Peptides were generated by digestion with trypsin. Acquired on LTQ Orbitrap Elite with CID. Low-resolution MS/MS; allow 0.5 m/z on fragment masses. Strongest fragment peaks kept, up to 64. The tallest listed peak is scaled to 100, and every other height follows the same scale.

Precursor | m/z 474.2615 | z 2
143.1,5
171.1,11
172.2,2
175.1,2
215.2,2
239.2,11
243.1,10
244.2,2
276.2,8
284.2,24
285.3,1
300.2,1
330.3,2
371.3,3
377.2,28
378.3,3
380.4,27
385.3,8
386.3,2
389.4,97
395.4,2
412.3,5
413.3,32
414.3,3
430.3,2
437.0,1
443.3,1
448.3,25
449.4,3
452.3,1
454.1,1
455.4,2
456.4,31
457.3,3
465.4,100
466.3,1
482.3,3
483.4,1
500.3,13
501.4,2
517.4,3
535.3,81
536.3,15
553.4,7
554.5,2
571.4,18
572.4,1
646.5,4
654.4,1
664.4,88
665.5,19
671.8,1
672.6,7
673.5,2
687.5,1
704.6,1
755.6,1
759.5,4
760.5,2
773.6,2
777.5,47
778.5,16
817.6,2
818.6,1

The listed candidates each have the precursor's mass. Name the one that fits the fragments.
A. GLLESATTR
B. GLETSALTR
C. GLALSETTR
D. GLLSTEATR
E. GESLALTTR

Answer: A
b and y ion matches: 15 for A, 8 for B, 9 for C, 10 for D and 6 for E.

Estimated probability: 99%
Assigned peaks:
a2 143.1
b2 171.1
y1 175.1
y2 276.2
b3 284.2
y3 377.2
y3 iso1 378.3
y7-H2O++ 380.4
a4 385.3
y7++ 389.4
b4 413.3
b4 iso1 414.3
y4 448.3
y4 iso1 449.4
precursor-H2O++ 465.4
b5-H2O 482.3
b5 500.3
b5 iso1 501.4
y5-H2O 517.4
y5 535.3
y5 iso1 536.3
b6-H2O 553.4
b6-H2O iso1 554.5
b6 571.4
b6 iso1 572.4
y6-H2O 646.5
y6 664.4
y6 iso1 665.5
b7 672.6
b7 iso1 673.5
y7-H2O 759.5
y7 777.5
y7 iso1 778.5